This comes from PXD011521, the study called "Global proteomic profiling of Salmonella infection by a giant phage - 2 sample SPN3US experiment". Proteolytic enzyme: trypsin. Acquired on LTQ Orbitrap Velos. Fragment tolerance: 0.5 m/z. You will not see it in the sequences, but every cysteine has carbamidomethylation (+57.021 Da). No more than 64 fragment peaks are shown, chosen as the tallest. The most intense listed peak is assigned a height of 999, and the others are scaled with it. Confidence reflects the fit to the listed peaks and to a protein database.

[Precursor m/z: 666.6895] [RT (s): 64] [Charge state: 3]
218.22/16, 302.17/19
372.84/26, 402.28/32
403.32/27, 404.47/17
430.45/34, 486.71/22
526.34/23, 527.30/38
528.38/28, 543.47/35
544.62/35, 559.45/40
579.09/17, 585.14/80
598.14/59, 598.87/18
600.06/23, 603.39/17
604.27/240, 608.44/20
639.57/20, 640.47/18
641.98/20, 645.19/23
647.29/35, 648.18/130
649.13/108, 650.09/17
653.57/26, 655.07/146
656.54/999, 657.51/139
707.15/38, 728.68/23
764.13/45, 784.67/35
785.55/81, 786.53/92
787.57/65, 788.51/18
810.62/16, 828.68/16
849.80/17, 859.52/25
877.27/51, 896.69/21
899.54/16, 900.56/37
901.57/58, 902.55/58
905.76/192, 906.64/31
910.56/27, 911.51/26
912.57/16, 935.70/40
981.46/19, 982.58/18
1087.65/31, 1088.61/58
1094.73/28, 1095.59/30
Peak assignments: y5 559.45 | y8 859.52 | y9^2 486.71 | y10^2 543.47 | y11^2 600.06 | y13^2 707.15 | y14^2 764.13 | y16^2 877.27 | y17^2 905.76 | y17^3 604.27 | y12^2 or b13^2 656.54
Plausible peptides: {"GMGPENTLILIDGKPVTSR": "99%"}
Elemental formula: C86H148N24O28S; Monoisotopic mass: 1997.0616 Da; Intensity explained: 45%; Cleavages seen: 9 of 18; Precursor neutral mass: 1997.047 Da